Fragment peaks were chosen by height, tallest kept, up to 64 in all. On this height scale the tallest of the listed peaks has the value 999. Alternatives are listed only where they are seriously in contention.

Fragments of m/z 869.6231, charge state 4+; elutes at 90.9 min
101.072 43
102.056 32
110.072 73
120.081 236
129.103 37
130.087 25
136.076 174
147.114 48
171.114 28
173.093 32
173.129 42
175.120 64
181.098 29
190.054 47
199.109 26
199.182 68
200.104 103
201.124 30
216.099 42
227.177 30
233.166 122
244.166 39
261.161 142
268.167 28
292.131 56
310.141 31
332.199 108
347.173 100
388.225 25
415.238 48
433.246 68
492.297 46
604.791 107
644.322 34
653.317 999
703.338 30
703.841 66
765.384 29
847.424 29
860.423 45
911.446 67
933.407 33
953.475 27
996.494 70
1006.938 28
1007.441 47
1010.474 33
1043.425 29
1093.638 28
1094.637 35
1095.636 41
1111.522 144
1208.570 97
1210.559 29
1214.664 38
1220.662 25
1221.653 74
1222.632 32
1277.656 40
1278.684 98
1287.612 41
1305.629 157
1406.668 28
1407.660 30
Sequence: LSGAEPDDEEYQEFEEM(ox)LEHAESAQDFASR
Certainty: 60%
Neutral mass: 3474.463 Da
Peak identities:
101.072 43 Q immonium
102.056 32 E immonium
110.072 73 H immonium
120.081 236 F immonium
129.103 37 ?
130.087 25 ?
136.076 174 Y immonium
147.114 48 ?
171.114 28 ?
173.093 32 ?
173.129 42 a_2
175.120 64 y_1
181.098 29 ?
190.054 47 ?
199.109 26 ?
199.182 68 ?
200.104 103 ?
201.124 30 b_2
216.099 42 ?
227.177 30 ?
233.166 122 ?
244.166 39 ?
261.161 142 ?
268.167 28 ?
292.131 56 ?
310.141 31 ?
332.199 108 ?
347.173 100 ?
388.225 25 ?
415.238 48 ?
433.246 68 ?
492.297 46 ?
604.791 107 ?
644.322 34 ?
653.317 999 ?
703.338 30 ?
703.841 66 ?
765.384 29 ?
847.424 29 ?
860.423 45 ?
911.446 67 ?
933.407 33 y_16²⁺
953.475 27 ?
996.494 70 ?
1006.938 28 y_17²⁺
1007.441 47 y_17²⁺ isotope
1010.474 33 ?
1043.425 29 b_10
1093.638 28 ?
1094.637 35 ?
1095.636 41 ?
1111.522 144 ?
1208.570 97 ?
1210.559 29 ?
1214.664 38 ?
1220.662 25 ?
1221.653 74 ?
1222.632 32 ?
1277.656 40 ?
1278.684 98 ?
1287.612 41 ?
1305.629 157 ?
1406.668 28 ?
1407.660 30 ?

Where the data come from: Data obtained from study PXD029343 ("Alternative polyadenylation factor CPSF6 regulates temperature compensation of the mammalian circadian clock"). The sample under study is from Homo sapiens. Experimental condition: strain: U-2 OS; material: cells. Proteolysis: trypsin. MS instrument: Q Exactive HF | fragmentation: HCD.